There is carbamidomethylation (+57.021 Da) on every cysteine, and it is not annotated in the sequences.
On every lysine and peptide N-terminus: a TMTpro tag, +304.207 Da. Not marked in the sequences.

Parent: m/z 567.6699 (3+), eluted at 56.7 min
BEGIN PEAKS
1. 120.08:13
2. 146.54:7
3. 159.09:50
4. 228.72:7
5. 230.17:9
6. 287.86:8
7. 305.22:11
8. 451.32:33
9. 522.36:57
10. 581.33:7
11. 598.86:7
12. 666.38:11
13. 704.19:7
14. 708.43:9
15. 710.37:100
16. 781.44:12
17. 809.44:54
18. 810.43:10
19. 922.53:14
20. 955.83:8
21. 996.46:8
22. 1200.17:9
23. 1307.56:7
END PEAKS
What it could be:
- FEEVLAWAK (confidence 99%)
PTMs: only the fixed ones | Mass error: +5.0 ppm | Explained intensity: 79% | Bonds covered: 7 of 8 | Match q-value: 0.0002 | From protein: Dystonin (Dst, Q91ZU6) | Residues: 6834-6842 | Organism: Mus musculus | Observed mass: 1699.988 Da | Order taken from the database: F1-E2
Annotated peaks:
- b3+, 710.37
- y2+, 522.36
- b4+, 809.44
- W immonium, 159.09
- y1+, 451.32
- b5+, 922.53
- F immonium, 120.08
- a4+, 781.44
- cleaved tag, 305.22
- y3+, 708.43
- b2+, 581.33

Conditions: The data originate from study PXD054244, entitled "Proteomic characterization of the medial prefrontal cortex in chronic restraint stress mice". Source organism: Mus musculus. Proteolysis was carried out with trypsin. The instrument was Orbitrap Fusion Lumos.